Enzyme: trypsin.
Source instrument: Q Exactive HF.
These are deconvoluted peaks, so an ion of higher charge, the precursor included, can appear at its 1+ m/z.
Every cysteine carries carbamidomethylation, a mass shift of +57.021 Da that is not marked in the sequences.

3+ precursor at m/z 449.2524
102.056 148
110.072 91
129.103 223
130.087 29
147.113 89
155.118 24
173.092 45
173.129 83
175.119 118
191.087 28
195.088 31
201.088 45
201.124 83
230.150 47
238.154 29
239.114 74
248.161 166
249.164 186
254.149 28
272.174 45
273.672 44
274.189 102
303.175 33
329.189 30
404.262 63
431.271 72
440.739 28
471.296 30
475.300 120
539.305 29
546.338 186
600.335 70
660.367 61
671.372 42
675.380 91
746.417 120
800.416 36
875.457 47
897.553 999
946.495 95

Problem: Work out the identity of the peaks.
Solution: 102.056 (imm E), 175.119 (y1), 238.154 (y4++), 273.672 (y5++), 329.189 (y6-H2O++), 404.262 (y3), 471.296 (b5), 475.300 (y4), 546.338 (y5), 600.335 (b6), 671.372 (b7), 675.380 (y6), 746.417 (y7), 800.416 (b8), 875.457 (y8), 946.495 (y9)

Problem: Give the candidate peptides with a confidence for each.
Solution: KATVAEAEAATKR (prob. 99%)

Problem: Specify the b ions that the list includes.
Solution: b5, b6, b7 and b8.

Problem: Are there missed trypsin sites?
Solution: It contains 2, located after K1 and K12.

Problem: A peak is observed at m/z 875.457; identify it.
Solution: The ion y8 accounts for m/z 875.457: the last 8 residues (EAEAATKR), charge 1+.